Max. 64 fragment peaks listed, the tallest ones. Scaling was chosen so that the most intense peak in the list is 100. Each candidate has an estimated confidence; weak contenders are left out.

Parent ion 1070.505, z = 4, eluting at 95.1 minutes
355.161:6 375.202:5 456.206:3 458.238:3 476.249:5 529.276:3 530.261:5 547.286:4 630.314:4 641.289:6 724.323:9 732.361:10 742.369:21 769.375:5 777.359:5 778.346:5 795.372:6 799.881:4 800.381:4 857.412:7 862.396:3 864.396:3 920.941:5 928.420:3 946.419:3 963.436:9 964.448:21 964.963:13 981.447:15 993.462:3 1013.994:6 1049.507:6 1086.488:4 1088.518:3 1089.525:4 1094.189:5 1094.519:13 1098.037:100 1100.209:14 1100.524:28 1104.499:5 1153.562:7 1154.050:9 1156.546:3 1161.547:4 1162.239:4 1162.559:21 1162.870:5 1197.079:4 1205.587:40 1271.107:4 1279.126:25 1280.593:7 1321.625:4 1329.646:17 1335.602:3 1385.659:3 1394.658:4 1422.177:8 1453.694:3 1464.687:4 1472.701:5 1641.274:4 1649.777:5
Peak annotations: y18²⁺ (1098.037), y20²⁺ (1205.587), y21²⁺ (1279.126), y5 (742.369), y15²⁺ (964.448), y22²⁺ (1329.646), b8 (981.447), y18³⁺ (732.361), b8-H2O (963.436), y24²⁺ (1422.177), y19-NH3²⁺ (1153.562), y6 (857.412), y17²⁺ (1049.507), b7 (795.372), internal-PGAE (355.161), y16²⁺ (1013.994), y29²⁺ (1649.777), y25²⁺ (1472.701), b7-H2O (777.359), y14²⁺ (920.941), b7-NH3 (778.346), b5-NH3 (530.261), b4 (476.249), b3 (375.202), b5 (547.286), y18-NH3²⁺ (1089.525), y12²⁺ isotope (800.381), y29-NH3²⁺ (1641.274), y20-NH3²⁺ (1197.079), b6-H2O (630.314), y12²⁺ (799.881), b4-H2O (458.238), b12 (1335.602), internal-PGAET (456.206), b5-H2O (529.276), y13²⁺ (864.396)
Top candidate: FNLTATM(ox)WPGAETGQTFSQPAVSLEDIQNRDDLHWMR
Est. probability: 99%
Modifications: oxidation on M7; Molecular formula: C187H280N52O60S2; Monoisotopic mass: 4277.9899 Da; Explained intensity: 67%; From protein: Na+/solute symporter (Pden_4552, A1BAS1); Taxon: Paracoccus denitrificans; Neutral mass: 4277.991 Da; Order taken from the database: F1-L3, T6-M7, P9-E12, G14-Q15, S18-Q19, D26-D31, L33-R37

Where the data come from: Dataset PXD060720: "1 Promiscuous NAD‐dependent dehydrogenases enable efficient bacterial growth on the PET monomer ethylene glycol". Derived from Paracoccus denitrificans SD1. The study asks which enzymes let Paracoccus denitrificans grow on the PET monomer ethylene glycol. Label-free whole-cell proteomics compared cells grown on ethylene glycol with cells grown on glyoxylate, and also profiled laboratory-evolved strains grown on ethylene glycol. Sample conditions: material: cells. Proteins were proteolysed with trypsin. MS2 spectra: HCD, acquired on Orbitrap Exploris 480.